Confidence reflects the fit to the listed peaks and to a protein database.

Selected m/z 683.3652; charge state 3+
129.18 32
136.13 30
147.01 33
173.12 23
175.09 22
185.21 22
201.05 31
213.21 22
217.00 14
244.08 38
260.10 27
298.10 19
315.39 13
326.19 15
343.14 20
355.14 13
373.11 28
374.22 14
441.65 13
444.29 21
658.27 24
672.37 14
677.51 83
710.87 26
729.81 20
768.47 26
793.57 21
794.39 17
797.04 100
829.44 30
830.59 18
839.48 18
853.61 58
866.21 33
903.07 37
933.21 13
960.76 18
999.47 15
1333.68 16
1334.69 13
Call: QDVLGDLMSRNFIDAIIK (confidence 99%)
Modifications: none; Precursor error: -1.7 ppm; Intensity explained: 58%; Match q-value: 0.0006
Identified fragments: 129.18 [y1-H2O] | 147.01 [y1] | 244.08 [b2] | 260.10 [y2] | 343.14 [b3] | 355.14 [y3-H2O] | 373.11 [y3] | 444.29 [y4] | 672.37 [y6] | 677.51 [parent-H2O+++] | 710.87 [y12++] | 768.47 [y13++] | 797.04 [y14++] | 829.44 [b15-H2O++] | 853.61 [y15++] | 903.07 [y16++] | 960.76 [y17++]

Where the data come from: Protease used: trypsin. Precursors were fragmented using HCD; instrument: Orbitrap Fusion. Fragments were measured at unit resolution, so match them within 0.5 m/z.